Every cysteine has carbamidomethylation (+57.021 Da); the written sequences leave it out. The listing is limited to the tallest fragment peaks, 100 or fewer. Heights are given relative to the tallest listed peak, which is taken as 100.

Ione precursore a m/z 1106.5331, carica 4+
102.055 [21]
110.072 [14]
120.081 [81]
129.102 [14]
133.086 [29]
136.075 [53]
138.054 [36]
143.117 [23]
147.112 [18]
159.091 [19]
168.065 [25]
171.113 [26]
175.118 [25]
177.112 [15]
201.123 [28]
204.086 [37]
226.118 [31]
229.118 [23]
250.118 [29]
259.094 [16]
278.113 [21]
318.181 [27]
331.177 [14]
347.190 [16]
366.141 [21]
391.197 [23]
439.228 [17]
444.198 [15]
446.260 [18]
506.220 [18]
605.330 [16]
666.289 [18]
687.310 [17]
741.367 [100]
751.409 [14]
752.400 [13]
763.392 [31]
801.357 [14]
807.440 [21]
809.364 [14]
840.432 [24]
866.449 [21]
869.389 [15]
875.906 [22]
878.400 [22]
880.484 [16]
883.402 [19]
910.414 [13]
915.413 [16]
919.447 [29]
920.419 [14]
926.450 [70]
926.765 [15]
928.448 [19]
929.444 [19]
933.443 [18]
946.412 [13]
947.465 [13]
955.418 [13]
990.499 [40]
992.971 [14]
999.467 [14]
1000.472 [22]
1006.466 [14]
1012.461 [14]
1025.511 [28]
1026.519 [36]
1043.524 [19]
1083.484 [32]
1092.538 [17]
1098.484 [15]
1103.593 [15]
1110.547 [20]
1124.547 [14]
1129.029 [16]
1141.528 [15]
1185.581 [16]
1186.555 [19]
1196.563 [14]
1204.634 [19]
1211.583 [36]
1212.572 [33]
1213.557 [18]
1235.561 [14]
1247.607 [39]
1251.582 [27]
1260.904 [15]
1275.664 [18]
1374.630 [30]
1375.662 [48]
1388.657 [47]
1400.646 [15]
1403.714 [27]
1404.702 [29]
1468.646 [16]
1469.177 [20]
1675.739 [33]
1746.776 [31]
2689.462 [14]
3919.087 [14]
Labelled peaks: [(147.112, "y1"), (444.198, "y3"), (741.367, "y6"), (840.432, "y7"), (1026.519, "y8"), (1388.657, "y24^2+"), (278.113, "b2"), (391.197, "b3"), (506.220, "b4"), (129.102, "y1-H2O"), (915.413, "y16-H2O^2+"), (687.310, "b6-H2O"), (1468.646, "b13-H2O"), (250.118, "a2"), (110.072, "imm(H)"), (120.081, "imm(F)"), (136.075, "imm(Y)"), (159.091, "imm(W)")]
Hits:
* NYLDAQYYGDIGIGTPPQCFTVVFDTGSSNLWVPSIHCK isolated at M+3 (55%)
* other (45%)
Neutral mass: 4422.103 Da (M+3 peak)

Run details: The sample was digested using trypsin. Measured on Q Exactive.